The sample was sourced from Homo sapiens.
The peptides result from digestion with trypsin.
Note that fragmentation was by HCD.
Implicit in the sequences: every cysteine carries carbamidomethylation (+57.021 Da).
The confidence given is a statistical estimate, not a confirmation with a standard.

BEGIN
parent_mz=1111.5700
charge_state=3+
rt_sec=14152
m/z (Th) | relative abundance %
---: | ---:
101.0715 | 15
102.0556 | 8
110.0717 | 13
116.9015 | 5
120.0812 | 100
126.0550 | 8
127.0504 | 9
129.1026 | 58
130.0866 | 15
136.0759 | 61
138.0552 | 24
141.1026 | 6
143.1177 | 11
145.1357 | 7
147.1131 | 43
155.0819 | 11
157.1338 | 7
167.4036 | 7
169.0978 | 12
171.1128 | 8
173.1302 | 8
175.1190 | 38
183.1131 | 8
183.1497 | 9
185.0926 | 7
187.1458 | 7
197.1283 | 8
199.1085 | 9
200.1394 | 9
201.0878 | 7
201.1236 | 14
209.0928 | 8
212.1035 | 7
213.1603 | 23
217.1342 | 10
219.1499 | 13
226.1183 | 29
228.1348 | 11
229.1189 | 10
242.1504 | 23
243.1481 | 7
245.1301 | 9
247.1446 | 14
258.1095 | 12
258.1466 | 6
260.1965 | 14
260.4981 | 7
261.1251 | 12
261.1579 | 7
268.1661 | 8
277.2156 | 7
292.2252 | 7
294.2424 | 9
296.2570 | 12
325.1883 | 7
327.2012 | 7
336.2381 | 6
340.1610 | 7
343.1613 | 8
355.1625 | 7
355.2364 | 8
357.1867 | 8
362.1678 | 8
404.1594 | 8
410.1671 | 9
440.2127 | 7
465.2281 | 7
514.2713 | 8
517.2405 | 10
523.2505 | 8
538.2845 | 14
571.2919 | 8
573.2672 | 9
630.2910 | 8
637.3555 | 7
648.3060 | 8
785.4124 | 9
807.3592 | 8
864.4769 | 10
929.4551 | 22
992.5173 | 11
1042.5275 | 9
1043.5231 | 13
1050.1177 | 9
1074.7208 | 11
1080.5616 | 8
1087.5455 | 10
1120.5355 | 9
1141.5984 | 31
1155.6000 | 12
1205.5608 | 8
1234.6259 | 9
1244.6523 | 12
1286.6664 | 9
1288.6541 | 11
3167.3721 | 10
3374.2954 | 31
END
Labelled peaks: Q immonium = 101.0715; E immonium = 102.0556; F immonium = 120.0812; y1-H2O+ = 129.1026; y1-NH3+ = 130.0866; Y immonium = 136.0759; y1+ = 147.1131; b2-NH3+ = 226.1183; b2+ = 243.1481; y2+ = 260.1965; int(NLV) = 327.2012; b3-NH3+ = 340.1610; b3+ = 357.1867; b8++ = 465.2281; y4+ = 538.2845; int(PFQEA) = 573.2672; y5+ = 637.3555; y7+ = 864.4769; b8+ = 929.4551; b9+ = 1042.5275; b9+ 13C = 1043.5231; y19-NH3++ = 1087.5455; b10+ = 1141.5984; y9+ = 1155.6000; b22++ = 1234.6259; b11+ = 1288.6541
Peptide matches:
1. NKNPFQEAIVFVVGGGNYIEYQNLVDYIK via the M+1 peak	55%
2. NKNPFQEAIVFVVGGGN[Deamidated]YIEYQNLVDYIK	30%
Protein match: Sec1 family domain-containing protein 1 (SCFD1, Q8WVM8); Position in protein: 584-612